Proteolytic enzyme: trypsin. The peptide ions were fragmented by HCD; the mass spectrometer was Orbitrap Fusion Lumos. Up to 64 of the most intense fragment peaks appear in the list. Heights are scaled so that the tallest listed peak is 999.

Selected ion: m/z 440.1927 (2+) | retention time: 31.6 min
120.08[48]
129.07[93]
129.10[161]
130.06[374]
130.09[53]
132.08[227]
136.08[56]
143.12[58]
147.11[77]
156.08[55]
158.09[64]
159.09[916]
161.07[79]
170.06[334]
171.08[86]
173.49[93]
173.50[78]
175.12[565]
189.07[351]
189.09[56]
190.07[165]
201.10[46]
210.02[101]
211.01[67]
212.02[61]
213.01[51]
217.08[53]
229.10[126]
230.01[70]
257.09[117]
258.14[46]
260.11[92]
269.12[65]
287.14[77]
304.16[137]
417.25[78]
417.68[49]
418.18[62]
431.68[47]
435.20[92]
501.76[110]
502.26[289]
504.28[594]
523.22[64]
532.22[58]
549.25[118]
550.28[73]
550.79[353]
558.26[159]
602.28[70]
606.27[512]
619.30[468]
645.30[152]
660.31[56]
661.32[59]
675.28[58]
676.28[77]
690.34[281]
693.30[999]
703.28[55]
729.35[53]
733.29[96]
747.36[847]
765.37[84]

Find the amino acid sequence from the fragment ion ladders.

The precursor has m/z 440.1927 and charge 2+, which gives a neutral mass of 878.371 Da.

Here is the y series, read from the C-terminus and starting from water plus a proton (19.018):
y1 175.12: +156.10 = R
y2 304.16: +129.04 = E
y3 435.20: +131.04 = M
y4 549.25: +114.05 = N
y5 606.27: +57.02 = G
y6 693.30: +87.03 = S
Step from the last y ion to MH+: 186.08 = W

Peptide matched to the spectrum: WSGNMER, computed mass 878.370 Da.

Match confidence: 0.99
Peak identities:
ion	m/z
y1-NH3+	158.09
Imm-W	159.09
y1+	175.12
y2-NH3+	287.14
y2+	304.16
y3-NH3+	418.18
parent-NH3++	431.68
y3+	435.20
y4-NH3+	532.22
y4+	549.25
y5+	606.27
y6-H2O+	675.28
y6+	693.30